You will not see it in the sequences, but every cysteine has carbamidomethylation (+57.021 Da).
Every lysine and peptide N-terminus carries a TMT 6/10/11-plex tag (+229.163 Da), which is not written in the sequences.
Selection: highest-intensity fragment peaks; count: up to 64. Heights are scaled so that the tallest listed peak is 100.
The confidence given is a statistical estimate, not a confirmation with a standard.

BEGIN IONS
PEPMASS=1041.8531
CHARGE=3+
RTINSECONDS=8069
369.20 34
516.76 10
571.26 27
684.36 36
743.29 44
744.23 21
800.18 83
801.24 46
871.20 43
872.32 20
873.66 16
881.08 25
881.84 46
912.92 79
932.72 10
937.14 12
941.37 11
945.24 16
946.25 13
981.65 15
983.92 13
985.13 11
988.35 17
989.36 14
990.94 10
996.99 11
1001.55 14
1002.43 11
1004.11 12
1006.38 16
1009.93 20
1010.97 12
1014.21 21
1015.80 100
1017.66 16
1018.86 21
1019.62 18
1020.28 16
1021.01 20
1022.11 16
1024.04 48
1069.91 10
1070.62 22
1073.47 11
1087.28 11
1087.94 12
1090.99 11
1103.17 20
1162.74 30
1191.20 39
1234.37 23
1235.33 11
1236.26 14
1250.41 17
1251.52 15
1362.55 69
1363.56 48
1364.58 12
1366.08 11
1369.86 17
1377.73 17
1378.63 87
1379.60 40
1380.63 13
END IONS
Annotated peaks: y3 (369.20), y7 (743.29), y8 (800.18), y9 (871.20), y16++ (873.66), b9 (1250.41), b10 (1378.63), b14++ (941.37), b16++ (1070.62), b18++ (1162.74), b19++ (1191.20), y5-H2O (571.26), y7 13C (744.23), y8 13C (801.24), y9 13C (872.32), b9 13C (1251.52), b10 13C (1379.60)
Candidate: M(+15.99)LQTQNAAFQPNQYQMLAGPGGYPPR (low, 55%); or MLQTQNAAFQPNQYQM(+15.99)LAGPGGYPPR (very low, 30%)
From protein: 5'-3' exoribonuclease 2 (XRN2, Q9H0D6)
Protein positions: 896-921
Species: Homo sapiens
Measured neutral mass: 3122.537 Da

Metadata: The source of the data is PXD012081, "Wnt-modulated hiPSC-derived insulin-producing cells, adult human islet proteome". The sample derives from Homo sapiens. Recorded for this sample: run type: fraction series; material: hiPSC-derived pancreatic endocrine cells and adult pancreatic islets (mixed in TMT pool); extract: basic pH reversed-phase peptide fraction. Proteins were digested with trypsin. MS2 spectra: CID, acquired on Orbitrap Fusion. The fragment scans are low resolution (about ±0.5 m/z).